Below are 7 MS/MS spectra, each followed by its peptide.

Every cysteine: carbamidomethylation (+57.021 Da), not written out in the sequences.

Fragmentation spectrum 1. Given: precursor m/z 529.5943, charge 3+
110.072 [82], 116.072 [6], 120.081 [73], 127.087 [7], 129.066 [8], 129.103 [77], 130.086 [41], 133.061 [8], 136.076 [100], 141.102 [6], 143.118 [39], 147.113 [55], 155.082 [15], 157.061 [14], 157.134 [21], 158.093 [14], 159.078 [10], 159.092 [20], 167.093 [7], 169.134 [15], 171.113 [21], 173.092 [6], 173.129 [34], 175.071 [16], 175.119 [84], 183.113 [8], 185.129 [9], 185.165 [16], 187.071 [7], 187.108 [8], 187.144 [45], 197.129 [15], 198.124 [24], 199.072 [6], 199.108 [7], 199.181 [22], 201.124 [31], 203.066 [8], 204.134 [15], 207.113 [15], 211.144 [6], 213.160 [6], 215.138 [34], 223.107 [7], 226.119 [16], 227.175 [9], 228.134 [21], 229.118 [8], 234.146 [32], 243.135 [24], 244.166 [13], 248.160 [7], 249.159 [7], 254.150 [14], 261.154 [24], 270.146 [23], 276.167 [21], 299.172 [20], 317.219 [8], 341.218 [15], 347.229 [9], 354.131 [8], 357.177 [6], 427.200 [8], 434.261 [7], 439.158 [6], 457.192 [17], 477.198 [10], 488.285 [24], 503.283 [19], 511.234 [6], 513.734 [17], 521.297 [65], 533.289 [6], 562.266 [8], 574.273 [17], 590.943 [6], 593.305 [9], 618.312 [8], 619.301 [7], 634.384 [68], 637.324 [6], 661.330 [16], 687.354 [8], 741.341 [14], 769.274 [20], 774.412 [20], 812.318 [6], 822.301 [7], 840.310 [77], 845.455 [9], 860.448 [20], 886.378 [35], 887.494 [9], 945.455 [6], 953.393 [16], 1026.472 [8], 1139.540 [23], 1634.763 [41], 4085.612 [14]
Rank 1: SDAQHDDAILSSLSK (99%)
Matched intensity: 33%
Neutral mass: 1585.761 Da
Order taken from the database: S1-D2, A3-Q4, H5-D7
Ion assignments: y1 at 147.113, y2 at 234.146, y3 at 347.229, y4 at 434.261, y5 at 521.297, y5^2 at 261.154, y6 at 634.384, y11^2 at 593.305, b2 at 203.066, b7 at 769.274, b8 at 840.310, b9 at 953.393, b9^2 at 477.198, y1-H2O at 129.103, y1-NH3 at 130.086, y5-H2O at 503.283, b8-H2O at 822.301, a2 at 175.071, a8 at 812.318, internal-HDDA at 439.158, imm H at 110.072

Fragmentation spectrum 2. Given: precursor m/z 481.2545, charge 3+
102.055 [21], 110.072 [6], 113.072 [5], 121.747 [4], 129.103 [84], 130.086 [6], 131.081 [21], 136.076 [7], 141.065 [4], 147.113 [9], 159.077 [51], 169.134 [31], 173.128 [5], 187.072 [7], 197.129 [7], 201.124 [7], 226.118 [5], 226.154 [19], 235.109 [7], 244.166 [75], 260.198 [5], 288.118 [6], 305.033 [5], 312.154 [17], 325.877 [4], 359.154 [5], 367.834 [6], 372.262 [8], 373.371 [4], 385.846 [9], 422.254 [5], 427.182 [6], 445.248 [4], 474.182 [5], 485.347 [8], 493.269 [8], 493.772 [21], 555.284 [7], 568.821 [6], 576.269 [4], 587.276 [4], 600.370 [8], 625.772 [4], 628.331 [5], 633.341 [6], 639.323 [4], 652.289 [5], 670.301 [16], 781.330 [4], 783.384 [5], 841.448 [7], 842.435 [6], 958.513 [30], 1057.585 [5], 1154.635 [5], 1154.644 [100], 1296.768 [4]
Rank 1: TGEPVDDKDIKPK (99%)
Matched intensity: 77%
Neutral mass: 1440.742 Da
Order taken from the database: T1-G2, D7-K8
Ion assignments: y1 at 147.113, y2 at 244.166, y3 at 372.262, y4 at 485.347, y5 at 600.370, y7^2 at 422.254, y8 at 958.513, y9 at 1057.585, y10 at 1154.644, b2 at 159.077, b3 at 288.118, y1-H2O at 129.103, y1-NH3 at 130.086, y2-H2O at 226.154, y10-H2O^2 at 568.821, y11-H2O^2 at 633.341, b2-H2O at 141.065, b12-H2O^2 at 639.323, a2 at 131.081, internal-PV-CO at 169.134, internal-GE at 187.072, internal-PV at 197.129, internal-PVD at 312.154, internal-DDK at 359.154, internal-PVDD at 427.182, internal-DDKD at 474.182, internal-PVDDKD at 670.301, imm E at 102.055

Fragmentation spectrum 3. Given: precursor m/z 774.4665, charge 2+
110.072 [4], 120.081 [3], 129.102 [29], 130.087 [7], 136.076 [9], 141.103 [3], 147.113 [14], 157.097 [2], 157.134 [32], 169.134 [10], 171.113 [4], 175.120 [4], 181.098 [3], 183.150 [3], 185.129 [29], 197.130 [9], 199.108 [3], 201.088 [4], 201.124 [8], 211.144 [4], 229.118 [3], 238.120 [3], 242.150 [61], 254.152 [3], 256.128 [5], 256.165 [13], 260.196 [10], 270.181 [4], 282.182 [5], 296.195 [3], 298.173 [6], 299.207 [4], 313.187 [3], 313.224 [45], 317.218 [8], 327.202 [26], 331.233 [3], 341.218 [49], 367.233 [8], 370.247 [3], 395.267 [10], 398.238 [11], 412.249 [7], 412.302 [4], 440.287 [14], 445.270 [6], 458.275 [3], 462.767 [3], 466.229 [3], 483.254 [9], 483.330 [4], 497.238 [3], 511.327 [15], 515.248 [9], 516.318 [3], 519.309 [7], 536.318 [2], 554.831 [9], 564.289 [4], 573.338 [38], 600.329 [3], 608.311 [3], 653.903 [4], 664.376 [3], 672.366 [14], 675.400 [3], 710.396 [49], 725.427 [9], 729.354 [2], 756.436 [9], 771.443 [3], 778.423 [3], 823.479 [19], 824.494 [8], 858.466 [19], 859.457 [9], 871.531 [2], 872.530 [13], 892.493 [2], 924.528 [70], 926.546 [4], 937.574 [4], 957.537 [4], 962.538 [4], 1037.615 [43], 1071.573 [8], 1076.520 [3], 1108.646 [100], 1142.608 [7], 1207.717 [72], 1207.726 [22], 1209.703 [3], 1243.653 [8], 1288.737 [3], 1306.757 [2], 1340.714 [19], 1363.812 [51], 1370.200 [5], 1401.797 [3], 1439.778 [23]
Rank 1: AIGVVAITLHGAQGLK (99%)
Matched intensity: 68%
Neutral mass: 1546.918 Da
Order taken from the database: A1-I2, A12-Q13
Ion assignments: y1 at 147.113, y2 at 260.196, y3 at 317.218, y5 at 516.318, y6 at 573.338, y7 at 710.396, y8 at 823.479, y8^2 at 412.249, y9 at 924.528, y9^2 at 462.767, y10 at 1037.615, y10^2 at 519.309, y11 at 1108.646, y11^2 at 554.831, y12 at 1207.717, y13^2 at 653.903, y14 at 1363.812, b2 at 185.129, b3 at 242.150, b4 at 341.218, b5 at 440.287, b6 at 511.327, b14 at 1288.737, y1-H2O at 129.102, y1-NH3 at 130.087, y3-H2O at 299.207, a2 at 157.134, a4 at 313.224, a6 at 483.330, internal-GV at 157.097, internal-IG at 171.113, internal-GVV at 256.165, internal-IGV at 270.181, internal-GVVA at 327.202, imm H at 110.072

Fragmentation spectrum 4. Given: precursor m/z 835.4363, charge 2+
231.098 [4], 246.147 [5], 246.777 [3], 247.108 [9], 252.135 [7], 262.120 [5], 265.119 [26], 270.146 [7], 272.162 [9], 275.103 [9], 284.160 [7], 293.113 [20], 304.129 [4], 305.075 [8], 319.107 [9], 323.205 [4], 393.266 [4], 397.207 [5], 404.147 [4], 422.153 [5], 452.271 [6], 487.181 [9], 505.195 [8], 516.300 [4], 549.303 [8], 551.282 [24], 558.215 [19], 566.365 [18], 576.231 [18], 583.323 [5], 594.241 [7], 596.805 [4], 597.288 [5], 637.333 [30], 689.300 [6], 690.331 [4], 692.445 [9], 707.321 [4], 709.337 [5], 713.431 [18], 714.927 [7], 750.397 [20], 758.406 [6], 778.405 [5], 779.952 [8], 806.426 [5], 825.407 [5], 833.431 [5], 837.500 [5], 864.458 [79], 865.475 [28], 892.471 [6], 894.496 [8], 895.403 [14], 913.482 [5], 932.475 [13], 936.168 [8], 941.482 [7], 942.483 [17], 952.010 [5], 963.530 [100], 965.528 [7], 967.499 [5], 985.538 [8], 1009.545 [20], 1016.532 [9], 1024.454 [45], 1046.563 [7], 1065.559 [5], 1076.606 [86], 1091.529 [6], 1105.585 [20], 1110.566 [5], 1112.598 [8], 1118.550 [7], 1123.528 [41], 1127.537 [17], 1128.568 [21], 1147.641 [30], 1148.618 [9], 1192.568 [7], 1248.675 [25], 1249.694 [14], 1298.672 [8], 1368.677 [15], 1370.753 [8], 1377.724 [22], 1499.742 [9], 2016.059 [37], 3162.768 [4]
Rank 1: TSIAGLWYNLPGSYK (90%)
Matched intensity: 13%
Neutral mass: 1668.858 Da
Order taken from the database: T1-I3, A4-L6, N9-L10, P11-G12, S13-K15
Ion assignments: y3 at 397.207, y5 at 551.282, y7 at 778.405, y8 at 941.482, y9 at 1127.537, y12 at 1368.677, b8 at 892.471, b3-H2O at 284.160, a8 at 864.458

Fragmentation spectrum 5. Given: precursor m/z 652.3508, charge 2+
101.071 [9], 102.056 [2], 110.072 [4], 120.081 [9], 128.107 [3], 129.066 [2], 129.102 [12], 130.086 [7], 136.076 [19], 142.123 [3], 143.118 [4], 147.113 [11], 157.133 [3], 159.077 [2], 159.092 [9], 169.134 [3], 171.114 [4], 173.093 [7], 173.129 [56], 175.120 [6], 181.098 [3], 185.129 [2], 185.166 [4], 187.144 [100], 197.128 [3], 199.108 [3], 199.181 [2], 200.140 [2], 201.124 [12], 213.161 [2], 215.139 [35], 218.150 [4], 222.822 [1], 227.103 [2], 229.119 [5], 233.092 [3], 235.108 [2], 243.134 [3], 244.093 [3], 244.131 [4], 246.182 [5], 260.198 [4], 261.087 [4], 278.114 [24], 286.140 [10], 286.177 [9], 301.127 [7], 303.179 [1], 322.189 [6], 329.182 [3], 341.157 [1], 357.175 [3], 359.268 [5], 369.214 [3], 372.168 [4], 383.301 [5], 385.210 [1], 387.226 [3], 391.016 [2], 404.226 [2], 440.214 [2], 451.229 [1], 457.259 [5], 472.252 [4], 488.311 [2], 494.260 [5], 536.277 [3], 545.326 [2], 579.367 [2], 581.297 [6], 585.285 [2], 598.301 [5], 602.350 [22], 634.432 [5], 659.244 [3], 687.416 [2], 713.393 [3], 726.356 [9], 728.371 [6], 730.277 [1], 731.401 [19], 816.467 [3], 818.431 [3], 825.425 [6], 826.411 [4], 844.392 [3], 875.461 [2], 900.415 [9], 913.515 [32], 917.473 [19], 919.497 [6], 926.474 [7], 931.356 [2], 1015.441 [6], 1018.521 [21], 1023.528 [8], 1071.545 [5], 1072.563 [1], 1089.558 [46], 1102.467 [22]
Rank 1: TIATWEGGEIVK (99%)
Matched intensity: 47%
Neutral mass: 1302.687 Da
Order taken from the database: T1-I2
Ion assignments: y1 at 147.113, y2 at 246.182, y3 at 359.268, y4 at 488.311, y5 at 545.326, y6 at 602.350, y7 at 731.401, y8 at 917.473, y9 at 1018.521, y10 at 1089.558, b2 at 215.139, b3 at 286.177, b4 at 387.226, y1-H2O at 129.102, y1-NH3 at 130.086, y7-H2O at 713.393, y10-H2O at 1071.545, y10-H2O^2 at 536.277, b2-H2O at 197.128, b4-H2O at 369.214, a2 at 187.144, internal-IA-CO at 157.133, internal-AT at 173.093, internal-IA at 185.129, internal-IV-CO at 185.166, internal-IV at 213.161, internal-EI at 243.134, internal-EGG at 244.093, internal-GGEI at 357.175, imm E at 102.056, imm W at 159.092

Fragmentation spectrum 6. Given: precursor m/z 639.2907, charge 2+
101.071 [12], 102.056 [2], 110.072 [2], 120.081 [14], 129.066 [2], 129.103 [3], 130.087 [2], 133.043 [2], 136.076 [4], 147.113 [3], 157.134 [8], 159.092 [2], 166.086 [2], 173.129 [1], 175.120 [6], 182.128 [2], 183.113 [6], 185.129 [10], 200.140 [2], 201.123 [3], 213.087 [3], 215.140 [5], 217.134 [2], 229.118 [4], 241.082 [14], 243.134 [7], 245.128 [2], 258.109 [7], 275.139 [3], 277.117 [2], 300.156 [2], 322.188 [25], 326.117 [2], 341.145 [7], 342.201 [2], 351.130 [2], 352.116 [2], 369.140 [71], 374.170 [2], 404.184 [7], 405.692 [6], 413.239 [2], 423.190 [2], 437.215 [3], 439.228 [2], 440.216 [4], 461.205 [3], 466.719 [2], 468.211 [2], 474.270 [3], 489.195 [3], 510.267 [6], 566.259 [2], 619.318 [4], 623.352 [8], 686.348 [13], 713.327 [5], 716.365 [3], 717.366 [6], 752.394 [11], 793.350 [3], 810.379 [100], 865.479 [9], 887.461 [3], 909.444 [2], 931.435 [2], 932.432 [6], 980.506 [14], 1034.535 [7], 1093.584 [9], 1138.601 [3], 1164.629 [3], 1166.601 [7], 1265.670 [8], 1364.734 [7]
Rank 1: (-17.03)-QEQVPFEDFR (99%)
Matched intensity: 57%
Neutral mass: 1276.567 Da
Order taken from the database: Q1-E2
Ion assignments: y1 at 175.120, y2 at 322.188, y3 at 437.215, y4 at 566.259, y5 at 713.327, y6 at 810.379, y6^2 at 405.692, y7 at 909.444, b2 at 241.082, b3 at 369.140, b4 at 468.211, y6-NH3 at 793.350, b3-H2O at 351.130, b3-NH3 at 352.116, a2 at 213.087, a3 at 341.145, a4 at 440.216, internal-PF-CO at 217.134, internal-PF at 245.128, internal-EQ at 258.109, internal-FE at 277.117, internal-PFE at 374.170, imm Q at 101.071, imm E at 102.056, imm F at 120.081

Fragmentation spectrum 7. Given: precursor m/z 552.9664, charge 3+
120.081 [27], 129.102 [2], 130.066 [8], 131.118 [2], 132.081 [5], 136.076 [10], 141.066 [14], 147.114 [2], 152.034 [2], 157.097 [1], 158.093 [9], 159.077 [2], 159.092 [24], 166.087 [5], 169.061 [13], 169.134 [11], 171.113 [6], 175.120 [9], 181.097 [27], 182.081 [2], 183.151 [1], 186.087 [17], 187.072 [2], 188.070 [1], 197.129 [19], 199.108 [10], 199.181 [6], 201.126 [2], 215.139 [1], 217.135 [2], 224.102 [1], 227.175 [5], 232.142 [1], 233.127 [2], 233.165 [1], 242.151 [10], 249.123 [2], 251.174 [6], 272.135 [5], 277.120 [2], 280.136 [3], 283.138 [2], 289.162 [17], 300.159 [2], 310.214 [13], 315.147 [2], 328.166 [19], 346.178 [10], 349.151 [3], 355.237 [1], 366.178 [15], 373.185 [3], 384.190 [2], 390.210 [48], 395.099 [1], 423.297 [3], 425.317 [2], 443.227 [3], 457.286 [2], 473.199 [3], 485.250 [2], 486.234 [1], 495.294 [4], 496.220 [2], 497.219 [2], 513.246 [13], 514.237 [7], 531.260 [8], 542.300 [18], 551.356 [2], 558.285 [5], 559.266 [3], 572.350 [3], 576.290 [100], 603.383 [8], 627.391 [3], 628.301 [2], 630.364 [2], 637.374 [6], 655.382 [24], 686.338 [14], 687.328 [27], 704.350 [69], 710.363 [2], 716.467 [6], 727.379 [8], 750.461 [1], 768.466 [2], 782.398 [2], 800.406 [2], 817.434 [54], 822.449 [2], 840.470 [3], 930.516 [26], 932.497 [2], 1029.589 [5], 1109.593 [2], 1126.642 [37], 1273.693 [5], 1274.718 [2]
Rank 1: ANPTFPVILQWTGGR (99%)
Matched intensity: 87%
Neutral mass: 1655.877 Da
Order taken from the database: A1-N2
Ion assignments: y1 at 175.120, y2 at 232.142, y3 at 289.162, y4 at 390.210, y5 at 576.290, y6 at 704.350, y7 at 817.434, y8 at 930.516, y9 at 1029.589, y10 at 1126.642, y11 at 1273.693, b2 at 186.087, b3 at 283.138, b4 at 384.190, b5 at 531.260, b6 at 628.301, b7 at 727.379, b8 at 840.470, y3-NH3 at 272.135, y4-NH3 at 373.185, y5-H2O at 558.285, y5-NH3 at 559.266, y5-NH3^2 at 280.136, y6-H2O at 686.338, y6-NH3 at 687.328, y7-NH3 at 800.406, b2-NH3 at 169.061, b4-H2O at 366.178, b5-H2O at 513.246, b5-NH3 at 514.237, b7-NH3 at 710.363, b8-H2O at 822.449, a2 at 158.093, internal-TG-H2O at 141.066, internal-TG at 159.077, internal-PV-CO at 169.134, internal-PT-CO at 171.113, internal-PT-H2O at 181.097, internal-PV at 197.129, internal-PT at 199.108, internal-IL-CO at 199.181, internal-IL at 227.175, internal-LQ at 242.151, internal-TF at 249.123, internal-PVI at 310.214, internal-QW at 315.147, internal-PTF-H2O at 328.166, internal-PTF at 346.178, internal-ILQ at 355.237, internal-PVIL at 423.297, internal-PTFP at 443.227, internal-FPVI at 457.286, internal-PTFPV at 542.300, internal-PVILQ at 551.356, internal-PTFPVI at 655.382, imm F at 120.081, imm W at 159.092

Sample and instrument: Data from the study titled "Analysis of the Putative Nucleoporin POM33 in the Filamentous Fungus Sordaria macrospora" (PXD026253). Species: Sordaria macrospora. Proteolytic enzyme: trypsin. MS instrument: Q Exactive HF. Charge deconvolution was applied to those fragments whose charge was readable.